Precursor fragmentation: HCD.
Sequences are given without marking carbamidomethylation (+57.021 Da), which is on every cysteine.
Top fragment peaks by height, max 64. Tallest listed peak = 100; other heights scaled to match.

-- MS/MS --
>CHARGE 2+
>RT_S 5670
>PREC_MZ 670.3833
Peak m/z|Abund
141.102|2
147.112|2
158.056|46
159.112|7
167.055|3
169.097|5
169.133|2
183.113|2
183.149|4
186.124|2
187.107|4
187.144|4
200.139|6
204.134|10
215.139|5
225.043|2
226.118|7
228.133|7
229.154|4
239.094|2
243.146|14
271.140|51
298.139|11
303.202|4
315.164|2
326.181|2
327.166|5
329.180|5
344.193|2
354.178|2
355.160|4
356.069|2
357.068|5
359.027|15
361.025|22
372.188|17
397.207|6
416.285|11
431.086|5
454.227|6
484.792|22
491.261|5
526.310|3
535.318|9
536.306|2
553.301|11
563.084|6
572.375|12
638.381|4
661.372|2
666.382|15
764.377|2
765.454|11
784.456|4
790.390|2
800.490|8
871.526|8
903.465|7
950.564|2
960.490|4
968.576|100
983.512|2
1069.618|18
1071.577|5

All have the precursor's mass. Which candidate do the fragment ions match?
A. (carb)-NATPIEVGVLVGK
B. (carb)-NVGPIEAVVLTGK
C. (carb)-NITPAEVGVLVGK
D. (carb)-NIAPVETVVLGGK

It is C, (carb)-NITPAEVGVLVGK.

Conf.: 0.99
Peak labels:
968.576  y10
271.140  b2
158.056  b1
484.792  y10^2
1069.618  y11
372.188  b3
243.146  a2
572.375  y6
553.301  internal PAEVGV
298.139  internal PAE
416.285  y4
204.134  y2
535.318  y11^2
871.526  y9
800.490  y8
397.207  internal PAEV
454.227  internal PAEVG
215.139  internal IT
169.097  internal PA
187.144  internal IT-CO
303.202  y3
187.107  y2-NH3
355.160  b3-NH3
526.310  y11-H2O^2
186.124  y2-H2O
141.102  internal PA-CO
147.112  y1
344.193  a3
950.564  y10-H2O
661.372  prec-H2O^2
354.178  b3-H2O